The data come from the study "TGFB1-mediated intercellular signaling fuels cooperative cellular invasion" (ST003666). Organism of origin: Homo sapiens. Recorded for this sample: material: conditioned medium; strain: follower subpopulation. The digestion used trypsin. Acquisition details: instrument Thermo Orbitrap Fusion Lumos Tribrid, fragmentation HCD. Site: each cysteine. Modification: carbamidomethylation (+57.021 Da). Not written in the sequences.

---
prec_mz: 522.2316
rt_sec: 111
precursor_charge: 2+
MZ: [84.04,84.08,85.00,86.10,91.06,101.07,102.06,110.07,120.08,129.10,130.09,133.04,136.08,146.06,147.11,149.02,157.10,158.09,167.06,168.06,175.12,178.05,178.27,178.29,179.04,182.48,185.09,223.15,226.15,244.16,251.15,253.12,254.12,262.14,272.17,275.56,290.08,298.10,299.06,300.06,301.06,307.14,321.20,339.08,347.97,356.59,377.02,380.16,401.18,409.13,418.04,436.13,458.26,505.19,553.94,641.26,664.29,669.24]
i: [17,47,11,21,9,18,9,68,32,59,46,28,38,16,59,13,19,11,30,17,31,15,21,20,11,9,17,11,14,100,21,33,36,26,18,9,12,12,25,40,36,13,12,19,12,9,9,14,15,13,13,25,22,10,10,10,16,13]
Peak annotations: {"147.11": "y(1) +K", "262.14": "y(2) +D", "664.29": "y(5) +CEI", "401.18": "y(6)++ +H", "380.16": "b(4)", "669.24": "b(6) +CE", "129.10": "y(1)-H2O", "130.09": "y(1)-NH3", "84.04": "immonium E-H2O", "84.08": "immonium K-NH3", "86.10": "immonium L/I", "101.07": "immonium Q", "102.06": "immonium E", "110.07": "immonium H", "133.04": "immonium C(cam)"}
Sequence: GGQHCEIDK
Confidence: 0.99
Runners-up: nothing close
Modifications: only the fixed ones
Theoretical neutral mass: 1042.4502 Da
Error: -1.5 ppm
Share of listed intensity explained: 35%
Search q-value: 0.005
Protein match: Urokinase-type plasminogen activator (PLAU, P00749)
Position in protein: 58-66
Precursor neutral mass: 1042.449 Da
Cleavage: one end was not made by the enzyme
Order not fixed by the main ion series: G1-Q3, C5-E6